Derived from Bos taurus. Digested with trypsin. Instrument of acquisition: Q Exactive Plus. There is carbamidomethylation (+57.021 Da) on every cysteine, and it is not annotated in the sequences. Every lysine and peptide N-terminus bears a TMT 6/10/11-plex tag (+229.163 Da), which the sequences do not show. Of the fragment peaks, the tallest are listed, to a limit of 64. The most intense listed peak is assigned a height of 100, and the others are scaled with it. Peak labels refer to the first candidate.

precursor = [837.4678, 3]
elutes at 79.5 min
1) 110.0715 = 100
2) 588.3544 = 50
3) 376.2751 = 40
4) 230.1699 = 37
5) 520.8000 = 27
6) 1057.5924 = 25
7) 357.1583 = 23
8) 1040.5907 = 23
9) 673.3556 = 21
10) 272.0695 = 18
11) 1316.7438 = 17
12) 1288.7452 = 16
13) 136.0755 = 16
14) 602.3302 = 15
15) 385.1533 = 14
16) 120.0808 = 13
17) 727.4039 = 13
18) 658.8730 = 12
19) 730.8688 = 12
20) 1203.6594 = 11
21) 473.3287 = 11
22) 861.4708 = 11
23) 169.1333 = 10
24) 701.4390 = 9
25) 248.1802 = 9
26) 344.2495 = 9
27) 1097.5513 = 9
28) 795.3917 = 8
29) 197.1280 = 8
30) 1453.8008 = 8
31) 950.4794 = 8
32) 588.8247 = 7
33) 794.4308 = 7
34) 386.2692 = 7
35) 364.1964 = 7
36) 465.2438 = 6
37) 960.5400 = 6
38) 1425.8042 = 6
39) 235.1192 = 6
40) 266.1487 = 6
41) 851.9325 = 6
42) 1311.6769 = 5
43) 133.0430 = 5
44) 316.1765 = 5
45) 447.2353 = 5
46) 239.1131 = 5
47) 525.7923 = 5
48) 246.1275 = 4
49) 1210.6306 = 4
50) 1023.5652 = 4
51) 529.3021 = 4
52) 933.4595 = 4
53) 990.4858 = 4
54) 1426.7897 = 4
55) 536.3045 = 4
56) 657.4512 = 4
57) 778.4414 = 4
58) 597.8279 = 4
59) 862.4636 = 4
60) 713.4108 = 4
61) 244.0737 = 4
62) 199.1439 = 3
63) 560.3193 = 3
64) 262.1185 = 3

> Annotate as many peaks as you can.
376.28  y1 +K
588.35  y3 +PD
701.44  y4 +L
861.47  y5 +C
960.54  y6 +V
1057.59  y7 +P
529.30  y7++
597.83  y8++ +H
386.27  b1 +R
1040.59  b7
520.80  b7++
1203.66  b8 +Y
602.33  b8++
1316.74  b9 +I
658.87  b9++
1453.80  b10 +H
727.40  b10++
588.82  y8-H2O++
1023.57  b7-NH3
1288.75  a9
1425.80  a10
169.13  PV-CO internal
197.13  PV internal
235.12  HP internal
357.16  PVC internal
110.07  imm. H
133.04  imm. C(cam)
136.08  imm. Y
230.17  cleaved tag

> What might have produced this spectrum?
RPIELSDYIHPVCLPDK (99%)